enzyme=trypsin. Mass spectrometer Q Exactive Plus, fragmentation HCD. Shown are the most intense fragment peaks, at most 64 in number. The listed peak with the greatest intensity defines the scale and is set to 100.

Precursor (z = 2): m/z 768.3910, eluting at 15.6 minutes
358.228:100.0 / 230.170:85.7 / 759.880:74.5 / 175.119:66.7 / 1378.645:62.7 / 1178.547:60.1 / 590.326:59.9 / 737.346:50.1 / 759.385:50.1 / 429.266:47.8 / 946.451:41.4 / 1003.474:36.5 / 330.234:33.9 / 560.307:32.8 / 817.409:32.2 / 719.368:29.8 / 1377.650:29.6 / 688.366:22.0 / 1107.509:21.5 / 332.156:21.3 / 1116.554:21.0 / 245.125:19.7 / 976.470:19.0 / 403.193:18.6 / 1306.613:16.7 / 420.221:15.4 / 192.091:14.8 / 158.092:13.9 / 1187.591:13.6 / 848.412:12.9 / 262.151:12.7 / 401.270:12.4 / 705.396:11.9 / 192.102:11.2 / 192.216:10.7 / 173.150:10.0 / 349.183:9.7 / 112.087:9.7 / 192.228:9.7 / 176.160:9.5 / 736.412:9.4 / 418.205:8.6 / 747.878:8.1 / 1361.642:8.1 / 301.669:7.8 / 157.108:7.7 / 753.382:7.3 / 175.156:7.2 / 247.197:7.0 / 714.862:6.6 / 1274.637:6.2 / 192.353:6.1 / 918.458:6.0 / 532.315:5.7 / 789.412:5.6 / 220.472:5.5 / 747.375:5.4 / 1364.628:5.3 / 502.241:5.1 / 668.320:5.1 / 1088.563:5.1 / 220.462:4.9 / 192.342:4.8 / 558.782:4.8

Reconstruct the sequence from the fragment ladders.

Precursor m/z 768.3910, charge 2+, neutral mass 1534.767 Da.

y series | from C-terminus | start H2O + H+ (19.018):
y1 175.119: +156.101 = R
y2 262.151: +87.032 = S
y3 349.183: +87.032 = S
y4 420.221: +71.038 = A
y6 590.326: +170.105 = a gap that may be A + V, or G + L/I (this step gives no order)
y7 719.368: +129.042 = E
y8 848.412: +129.044 = E
y9 976.470: +128.058 = Q
y10 1107.509: +131.039 = M
y11 1178.547: +71.038 = A
Whole peptide (MH+) minus the last y ion: 357.23 = Q with the terminal +229.16

b series | from N-terminus | start H+ (1.007):
b1 358.228: +357.221 = Q with the terminal +229.16
b2 429.266: +71.038 = A
b3 560.307: +131.041 = M
b4 688.366: +128.059 = Q
b5 817.409: +129.043 = E
b6 946.451: +129.042 = E
b7 1003.474: +57.023 = G
b8 1116.554: +113.080 = L/I
b9 1187.591: +71.037 = A
MH+ - H2O - last b ion: 330.17 = a gap that this step does not resolve

Matched to [TMT6plex]-QAMQEEGIASSR, 1534.761 Da calc. Caveat: nothing in these steps tells L from I.

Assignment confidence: 99%
Fragment assignments: Imm-R-17 112.087 | y1-18 157.108 | y1-17 158.092 | y1 175.119 | whole tag 230.170 | y2-17 245.125 | y2 262.151 | a1 330.234 | y3-17 332.156 | y3 349.183 | b1 358.228 | a2 401.270 | y4-17 403.193 | y4 420.221 | b2 429.266 | a3 532.315 | b3 560.307 | y6 590.326 | b4 688.366 | y7 719.368 | precursor-18^2+ 759.385 | precursor-17^2+ 759.880 | a5 789.412 | b5 817.409 | y8 848.412 | a6 918.458 | b6 946.451 | y9 976.470 | b7 1003.474 | a8 1088.563 | y10 1107.509 | b8 1116.554 | y11 1178.547 | b9 1187.591